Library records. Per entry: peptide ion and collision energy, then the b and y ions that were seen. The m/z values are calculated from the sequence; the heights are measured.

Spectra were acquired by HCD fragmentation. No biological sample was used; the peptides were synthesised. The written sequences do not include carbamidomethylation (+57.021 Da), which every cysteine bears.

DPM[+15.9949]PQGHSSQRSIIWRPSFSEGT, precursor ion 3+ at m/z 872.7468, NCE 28
120.066 (17) y1
177.087 (16) y2
213.087 (22) b2
360.122 (72) b3
585.234 (14) b5
719.331 (17) b13^2
724.315 (23) y7
775.873 (15) b14^2
832.431 (20) y14^2
875.947 (34) y15^2
919.463 (84) y16^2
987.993 (62) y17^2
1016.503 (161) y18^2
1066.495 (16) y9
1080.533 (49) y19^2
1112.539 (16) b19^2
1129.059 (1000) y20^2
1179.579 (19) y10
1202.577 (61) y21^2

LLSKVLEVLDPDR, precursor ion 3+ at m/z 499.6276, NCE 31
175.119 (142) y1
194.103 (86) y3^2
227.175 (130) b2
251.616 (18) y4^2
290.146 (26) y2
308.158 (21) y5^2
357.693 (9) y6^2
387.199 (1000) y3
392.252 (33) b7^2
441.787 (11) b8^2
442.302 (16) b4
502.226 (437) y4
541.371 (71) b5
592.338 (29) y10^2
615.310 (352) y5
635.854 (168) y11^2
654.455 (55) b6
692.396 (73) y12^2
714.378 (148) y6
783.497 (273) b7
843.421 (92) y7
882.566 (182) b8
956.505 (115) y8
1055.573 (73) y9

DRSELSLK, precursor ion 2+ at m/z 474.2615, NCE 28
147.113 (721) y1
260.197 (213) y2
272.135 (30) b2
344.667 (60) b6^2
347.229 (124) y3
416.748 (1000) y7^2
460.313 (134) y4
488.210 (247) b4
601.294 (232) b5
676.388 (94) y6
688.326 (778) b6
801.410 (895) b7

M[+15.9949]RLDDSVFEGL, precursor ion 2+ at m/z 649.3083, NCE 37
132.102 (451) y1
189.123 (428) y2
304.144 (23) b2
318.166 (41) y3
324.145 (9) b5^2
367.661 (31) b6^2
417.228 (8) b3
465.234 (18) y4
532.255 (96) b4
647.282 (276) b5
734.314 (551) b6
833.382 (1000) b7
980.451 (275) b8
1109.493 (82) b9
1166.515 (48) b10

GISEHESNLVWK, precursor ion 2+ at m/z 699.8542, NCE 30
147.113 (337) y1
171.113 (136) b2
258.145 (69) b3
333.192 (1000) y2
387.187 (9) b4
427.686 (10) b8^2
432.261 (124) y3
484.228 (45) b9^2
506.764 (377) y8^2
524.246 (140) b5
533.762 (7) b10^2
545.345 (34) y4
571.285 (65) y9^2
614.801 (433) y10^2
626.801 (39) b11^2
653.289 (158) b6
659.388 (37) y5
671.344 (39) y11^2
740.321 (54) b7
746.420 (189) y6
854.364 (201) b8
875.462 (258) y7
967.448 (490) b9
1012.521 (214) y8
1066.516 (598) b10
1141.564 (47) y9
1228.596 (98) y10
1252.596 (69) b11

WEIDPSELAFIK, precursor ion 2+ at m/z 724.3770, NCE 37
147.113 (677) y1
260.197 (513) y2
316.129 (1000) b2
407.265 (478) y3
478.302 (301) y4
591.386 (106) y5
807.461 (70) y7
904.514 (489) y8
1019.541 (84) y9

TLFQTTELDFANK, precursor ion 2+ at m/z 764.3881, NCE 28
147.113 (331) y1
215.139 (1000) b2
261.156 (255) y2
332.193 (94) y3
362.207 (201) b3
479.261 (254) y4
583.788 (74) y10^2
594.288 (279) y5
657.322 (201) y11^2
707.372 (226) y6
836.415 (223) y7
934.488 (194) b8
937.463 (537) y8
1038.510 (868) y9
1166.569 (379) y10
1313.637 (347) y11

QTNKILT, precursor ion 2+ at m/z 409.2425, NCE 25
120.066 (1000) y1
230.114 (87) b2
233.150 (712) y2
293.171 (15) b5^2
346.234 (12) y3
349.713 (139) b6^2
472.251 (181) b4
474.329 (58) y4
585.336 (406) b5
588.372 (238) y5
689.419 (123) y6
698.420 (167) b6

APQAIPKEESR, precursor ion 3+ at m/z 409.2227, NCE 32
169.097 (96) b2
175.119 (175) y1
260.622 (3) y4^2
262.151 (358) y2
297.156 (468) b3
324.669 (65) y5^2
368.193 (61) b4
373.196 (1000) y6^2
391.194 (245) y3
429.738 (63) y7^2
465.256 (103) y8^2
481.277 (16) b5
520.236 (569) y4
529.285 (120) y9^2
577.812 (65) y10^2
648.331 (204) y5
745.384 (894) y6
858.468 (77) y7
929.505 (90) y8
1057.564 (15) y9

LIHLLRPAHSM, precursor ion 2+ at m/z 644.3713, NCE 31
150.058 (19) y1
227.175 (27) b2
237.090 (57) y2
364.234 (375) b3
374.149 (60) y3
457.800 (13) b8^2
477.318 (90) b4
526.330 (138) b9^2
531.287 (1000) y9^2
542.239 (119) y5
569.846 (105) b10^2
587.829 (79) y10^2
590.402 (36) b5
698.340 (116) y6
746.504 (102) b6
811.424 (428) y7
914.593 (81) b8
924.508 (448) y8
1051.652 (39) b9
1061.567 (227) y9